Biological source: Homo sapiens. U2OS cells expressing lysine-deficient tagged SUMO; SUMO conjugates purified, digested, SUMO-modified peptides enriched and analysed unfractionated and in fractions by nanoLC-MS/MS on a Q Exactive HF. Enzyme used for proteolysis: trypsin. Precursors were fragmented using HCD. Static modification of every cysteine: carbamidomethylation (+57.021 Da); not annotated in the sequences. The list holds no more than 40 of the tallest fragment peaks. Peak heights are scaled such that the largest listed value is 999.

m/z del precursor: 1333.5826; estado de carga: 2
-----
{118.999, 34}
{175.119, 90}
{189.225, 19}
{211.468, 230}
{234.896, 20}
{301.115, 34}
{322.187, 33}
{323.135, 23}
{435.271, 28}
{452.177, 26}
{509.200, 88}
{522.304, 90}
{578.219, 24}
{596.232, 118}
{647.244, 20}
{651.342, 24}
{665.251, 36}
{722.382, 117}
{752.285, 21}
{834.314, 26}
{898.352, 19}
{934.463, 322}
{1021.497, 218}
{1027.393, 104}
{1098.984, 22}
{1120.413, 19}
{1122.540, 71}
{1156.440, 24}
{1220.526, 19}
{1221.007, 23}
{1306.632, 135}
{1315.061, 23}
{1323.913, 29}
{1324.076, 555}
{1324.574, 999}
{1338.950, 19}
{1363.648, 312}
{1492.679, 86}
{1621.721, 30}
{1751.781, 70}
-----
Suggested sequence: QPNEGSSSQEEEGPSTSPDAESLFR at M+1, 0.85; anything else, 0.15
Chemical formula: C108H165N31O48; Theoretical neutral mass: 2664.1423 Da; Explained intensity: 85%; Bonds covered: 15 of 24; Protein: Melanoma-associated antigen 4 (MAGEA4, P43358); Protein's organism: Homo sapiens; Measured neutral mass: 2665.151 Da (M+1 peak)
Ions assigned: 1324.574 precursor-NH3 2+; 1324.076 precursor-H2O 2+; 934.463 y8; 1363.648 y13; 1021.497 y9; 1306.632 y12; 596.232 b6-NH3; 722.382 y6; 1027.393 b10-NH3; 175.119 y1; 522.304 y4; 509.200 b5-NH3; 1492.679 y14; 1122.540 y10; 301.115 int. NEG; 322.187 y2; 1621.721 y15; 435.271 y3; 452.177 b4-NH3; 651.342 y5; 1156.440 b11-NH3; 323.135 b3-NH3; 1098.984 y21 2+; 898.352 b9-NH3; 1220.526 y23 2+